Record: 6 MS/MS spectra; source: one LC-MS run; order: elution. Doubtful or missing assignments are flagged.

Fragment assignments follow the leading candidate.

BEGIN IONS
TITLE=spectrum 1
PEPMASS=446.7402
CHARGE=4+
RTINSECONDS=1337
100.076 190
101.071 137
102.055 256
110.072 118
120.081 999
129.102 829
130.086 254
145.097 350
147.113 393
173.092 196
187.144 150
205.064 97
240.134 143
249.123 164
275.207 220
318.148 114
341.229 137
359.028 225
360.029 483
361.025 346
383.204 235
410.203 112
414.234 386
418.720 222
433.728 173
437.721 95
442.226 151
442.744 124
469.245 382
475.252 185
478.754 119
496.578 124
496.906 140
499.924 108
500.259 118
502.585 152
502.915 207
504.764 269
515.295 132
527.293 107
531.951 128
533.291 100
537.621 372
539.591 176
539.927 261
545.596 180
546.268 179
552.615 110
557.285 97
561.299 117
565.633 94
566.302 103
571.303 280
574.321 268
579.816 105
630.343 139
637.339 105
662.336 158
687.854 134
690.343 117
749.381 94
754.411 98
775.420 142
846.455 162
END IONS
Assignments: {"147.113": "y1 +K", "275.207": "y2 +K", "533.291": "y4 +EE", "662.336": "y5 +E", "775.420": "y6 +L", "846.455": "y7 +A", "749.381": "y12++", "499.924": "y12+++", "537.621": "y13+++ +L", "571.303": "y14+++ +T", "173.092": "b2 +AT", "469.245": "b8++", "504.764": "b9++ +A", "690.343": "b12++ +LEE", "129.102": "y1-H2O", "130.086": "y1-NH3", "478.754": "y8-H2O++", "145.097": "a2", "442.226": "internal QALE", "101.071": "imm. Q", "102.055": "imm. E", "110.072": "imm. H", "500.259": "y12+++ M+1"}
Peptide: ATLERTHQALEEEKK with an M+1 precursor
Certainty: 99%
PTMs: none
Elemental formula: C75H127N23O27
Monoisotopic mass: 1781.9272 Da
Bond coverage: 10 of 14
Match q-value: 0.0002
Protein: Guanylate cyclase soluble subunit alpha-2 (GUCY1A2, P33402)

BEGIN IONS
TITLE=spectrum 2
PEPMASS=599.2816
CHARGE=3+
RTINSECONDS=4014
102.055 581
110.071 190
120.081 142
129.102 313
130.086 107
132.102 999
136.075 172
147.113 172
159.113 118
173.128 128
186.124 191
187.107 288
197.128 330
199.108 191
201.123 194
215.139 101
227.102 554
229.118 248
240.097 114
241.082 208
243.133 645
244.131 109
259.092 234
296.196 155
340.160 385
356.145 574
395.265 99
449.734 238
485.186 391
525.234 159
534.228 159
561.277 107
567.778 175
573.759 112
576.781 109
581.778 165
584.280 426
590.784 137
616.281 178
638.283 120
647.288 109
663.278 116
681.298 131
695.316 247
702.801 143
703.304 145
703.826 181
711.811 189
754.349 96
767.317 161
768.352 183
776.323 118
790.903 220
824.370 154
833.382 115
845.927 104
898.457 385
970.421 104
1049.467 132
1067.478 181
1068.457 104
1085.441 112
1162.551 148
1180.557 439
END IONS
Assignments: {"132.102": "y1 +L", "616.281": "y5", "681.298": "b7", "1067.478": "b10 +KEE", "1180.557": "b11 +I", "590.784": "b11++", "703.826": "b13++ +PE", "768.352": "b14++ +E", "243.133": "y2-H2O", "240.097": "b3-H2O", "663.278": "b7-H2O", "1049.467": "b10-H2O", "525.234": "b10-H2O++", "1162.551": "b11-H2O", "581.778": "b11-H2O++", "695.316": "b13-NH3++", "824.370": "b15-NH3++", "102.055": "a1", "356.145": "internal PEE", "485.186": "internal PEEE", "110.071": "imm. H"}
Peptide: EAGHGTQKEEIPEEEL
Certainty: 90%
PTMs: none
Elemental formula: C75H118N20O31
Monoisotopic mass: 1794.8272 Da
Error: -2.3 ppm
Bond coverage: 6 of 15
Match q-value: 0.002
Protein: Plasma membrane calcium-transporting ATPase 1 (ATP2B1, P20020)
Specificity: one end was not made by the enzyme

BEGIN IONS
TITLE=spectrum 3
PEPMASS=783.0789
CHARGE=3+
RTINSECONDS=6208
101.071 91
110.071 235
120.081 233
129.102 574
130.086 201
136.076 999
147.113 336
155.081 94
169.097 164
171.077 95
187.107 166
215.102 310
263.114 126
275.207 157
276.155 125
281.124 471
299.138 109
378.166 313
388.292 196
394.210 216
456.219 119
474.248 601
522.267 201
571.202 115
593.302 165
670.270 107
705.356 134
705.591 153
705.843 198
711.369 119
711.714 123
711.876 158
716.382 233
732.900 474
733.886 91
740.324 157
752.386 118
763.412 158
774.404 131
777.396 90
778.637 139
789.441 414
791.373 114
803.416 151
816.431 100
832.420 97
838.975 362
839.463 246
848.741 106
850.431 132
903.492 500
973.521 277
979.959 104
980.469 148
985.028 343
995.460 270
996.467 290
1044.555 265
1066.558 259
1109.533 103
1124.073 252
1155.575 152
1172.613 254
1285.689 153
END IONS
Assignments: {"147.113": "y1 +K", "275.207": "y2 +K", "388.292": "y3 +I", "732.900": "y13++", "789.441": "y14++ +L", "838.975": "y15++ +V", "903.492": "y16++ +E", "985.028": "y17++ +Y", "1066.558": "y18++ +Y", "1124.073": "y19++ +D", "215.102": "b2 +VD", "378.166": "b3 +Y", "670.270": "b5 +YE", "979.959": "b17++", "129.102": "y1-H2O", "130.086": "y1-NH3", "187.107": "a2", "571.202": "internal DYYE", "101.071": "imm. Q", "110.071": "imm. H", "136.076": "imm. Y", "980.469": "b17++ M+1"}
Peptide: VDYYEVLGVQRHASPEDIKK with an M+1 precursor
Certainty: 90%
PTMs: none
Elemental formula: C105H164N28O33
Monoisotopic mass: 2345.2016 Da
Bond coverage: 10 of 19
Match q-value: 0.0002
Protein: DnaJ homolog subfamily B member 6 (DNAJB6, O75190)

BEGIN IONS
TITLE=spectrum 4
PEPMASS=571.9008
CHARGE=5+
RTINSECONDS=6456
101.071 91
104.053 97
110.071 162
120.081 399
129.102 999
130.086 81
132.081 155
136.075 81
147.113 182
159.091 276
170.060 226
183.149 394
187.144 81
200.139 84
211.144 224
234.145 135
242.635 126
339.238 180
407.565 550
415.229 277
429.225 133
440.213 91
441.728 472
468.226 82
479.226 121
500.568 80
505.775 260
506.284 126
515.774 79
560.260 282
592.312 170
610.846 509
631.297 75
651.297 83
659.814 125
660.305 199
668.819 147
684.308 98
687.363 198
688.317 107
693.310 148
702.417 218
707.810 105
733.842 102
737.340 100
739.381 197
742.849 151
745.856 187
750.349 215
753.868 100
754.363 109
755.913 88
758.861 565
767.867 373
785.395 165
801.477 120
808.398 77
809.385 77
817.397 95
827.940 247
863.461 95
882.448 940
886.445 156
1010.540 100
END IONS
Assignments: {"147.113": "y1 +K", "415.229": "y4 +PNG", "785.395": "y7 +PC(+57.02)I", "882.448": "y8 +P", "441.728": "y8++", "1010.540": "y9 +K", "505.775": "y9++", "610.846": "y11++ +PI", "407.565": "y11+++", "668.819": "b11++", "767.867": "b13++ +PT", "817.397": "b14++ +V", "129.102": "y1-H2O", "130.086": "y1-NH3", "659.814": "b11-H2O++", "660.305": "b11-NH3++", "758.861": "b13-H2O++", "808.398": "b14-H2O++", "183.149": "internal PI-CO", "211.144": "internal PI", "339.238": "internal PIK", "468.226": "internal PPC(+57.02)I", "101.071": "imm. Q", "110.071": "imm. H", "120.081": "imm. F", "159.091": "imm. W"}
Peptide: WQNVHFHRSGSPTVPIKPPC(+57.02)IPNGK with an M+2 precursor
Certainty: 90%
PTMs: carbamidomethylation on C20
Elemental formula: C129H197N39O33S
Monoisotopic mass: 2852.4657 Da
Bond coverage: 8 of 24
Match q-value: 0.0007
Protein: Calcium/calmodulin-dependent protein kinase type II subunit delta (CAMK2D, Q13557)

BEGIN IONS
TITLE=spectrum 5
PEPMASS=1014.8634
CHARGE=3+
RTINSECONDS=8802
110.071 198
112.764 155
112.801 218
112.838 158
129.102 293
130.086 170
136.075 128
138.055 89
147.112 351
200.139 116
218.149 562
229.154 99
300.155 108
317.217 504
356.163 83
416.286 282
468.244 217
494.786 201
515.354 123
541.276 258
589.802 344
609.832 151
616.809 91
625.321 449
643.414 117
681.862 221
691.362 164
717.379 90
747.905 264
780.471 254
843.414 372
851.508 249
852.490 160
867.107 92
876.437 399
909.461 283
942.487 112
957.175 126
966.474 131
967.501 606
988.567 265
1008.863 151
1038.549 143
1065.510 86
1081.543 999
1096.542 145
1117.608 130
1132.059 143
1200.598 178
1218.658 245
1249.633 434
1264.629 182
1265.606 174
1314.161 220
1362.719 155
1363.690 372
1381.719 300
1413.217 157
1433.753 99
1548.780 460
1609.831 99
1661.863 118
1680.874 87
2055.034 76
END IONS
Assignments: {"147.112": "y1 +K", "218.149": "y2 +A", "317.217": "y3 +V", "416.286": "y4 +V", "515.354": "y5 +V", "643.414": "y6 +Q", "780.471": "y7 +H", "851.508": "y8 +A", "988.567": "y9 +H", "494.786": "y9++", "1117.608": "y10 +E", "1218.658": "y11 +T", "609.832": "y11++", "1381.719": "y12 +Y", "691.362": "y12++", "747.905": "y13++ +I", "1609.831": "y14 +D", "1680.874": "y15 +A", "1038.549": "y19++", "356.163": "b3 +C(+39.99)VI", "967.501": "b8", "1081.543": "b9 +N", "541.276": "b9++", "589.802": "b10++ +P", "1249.633": "b11 +A", "625.321": "b11++", "1362.719": "b12 +L", "681.862": "b12++", "1433.753": "b13 +A", "717.379": "b13++", "1548.780": "b14 +D", "1661.863": "b15 +I", "2055.034": "b18 +YTE", "1096.542": "b19++ +H", "1132.059": "b20++ +A", "1200.598": "b21++ +H", "1264.629": "b22++ +Q", "1314.161": "b23++ +V", "1363.690": "b24++ +V", "1413.217": "b25++ +V", "129.102": "y1-H2O", "130.086": "y1-NH3", "200.139": "y2-H2O", "616.809": "b11-NH3++", "1008.863": "parent-H2O+++", "300.155": "internal LAD", "468.244": "internal PALAD", "110.071": "imm. H", "136.075": "imm. Y"}
Peptide: C(+39.99)VILRNIDNPALADIYTEHAHQVVVAK
Certainty: 70%
Next best: other [30%]

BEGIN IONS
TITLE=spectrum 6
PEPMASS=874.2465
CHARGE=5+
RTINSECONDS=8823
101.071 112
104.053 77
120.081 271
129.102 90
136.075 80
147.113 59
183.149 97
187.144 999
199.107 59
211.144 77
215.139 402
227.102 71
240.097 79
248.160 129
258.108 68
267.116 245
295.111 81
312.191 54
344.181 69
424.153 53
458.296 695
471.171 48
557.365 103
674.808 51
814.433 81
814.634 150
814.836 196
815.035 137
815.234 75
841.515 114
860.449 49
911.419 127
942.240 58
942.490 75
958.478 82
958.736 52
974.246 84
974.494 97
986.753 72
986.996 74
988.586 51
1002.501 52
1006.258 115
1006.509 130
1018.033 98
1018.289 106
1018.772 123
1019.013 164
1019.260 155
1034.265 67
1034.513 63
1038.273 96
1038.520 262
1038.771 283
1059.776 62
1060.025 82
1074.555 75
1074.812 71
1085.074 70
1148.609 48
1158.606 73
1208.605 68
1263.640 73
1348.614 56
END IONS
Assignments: {"147.113": "y1 +K", "248.160": "y2 +T", "458.296": "y4 +PL", "557.365": "y5 +V", "841.515": "y8 +GNL", "988.586": "y9 +F", "1148.609": "y10 +C(+57.02)", "1263.640": "y11 +D", "215.139": "b2 +TL", "344.181": "b3 +E", "129.102": "y1-H2O", "187.144": "a2", "312.191": "internal PLT", "101.071": "imm. Q", "120.081": "imm. F", "136.075": "imm. Y"}
Peptide: TLEQQEN(+0.98)FAEVARSRDVEVLEGKPIYVDC(+57.02)FGNLVPLTK with an M+2 precursor
Certainty: 50%
Next best: TLEQQ(+0.98)ENFAEVARSRDVEVLEGKPIYVDC(+57.02)FGNLVPLTK with an M+2 precursor [15%]; TLEQ(+0.98)QENFAEVARSRDVEVLEGKPIYVDC(+57.02)FGNLVPLTK with an M+2 precursor [10%]; TLEQQENFAEVARSRDVEVLEGKPIYVDC(+57.02)FGNLVPLTK with an M+3 precursor [10%]
The extra dalton could be deamidation or an isotope peak.
Protein: Ankyrin-2 (ANK2, Q01484)

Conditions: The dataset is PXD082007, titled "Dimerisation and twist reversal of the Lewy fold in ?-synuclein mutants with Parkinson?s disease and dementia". Sample species: Homo sapiens. Sarkosyl-insoluble pellets dissolved in hexafluoroisopropanol, dried, reduced/alkylated in urea, digested with Lys-C then trypsin, desalted on C18/Poros R3 stage tips; label-free LC-MS/MS on Q Exactive Plus Orbitrap. The sample: material: brain; extract: sarkosyl-insoluble fraction; method: label-free LC-MS/MS, Q Exactive Plus. Digestion: trypsin. Fragmentation mode: HCD.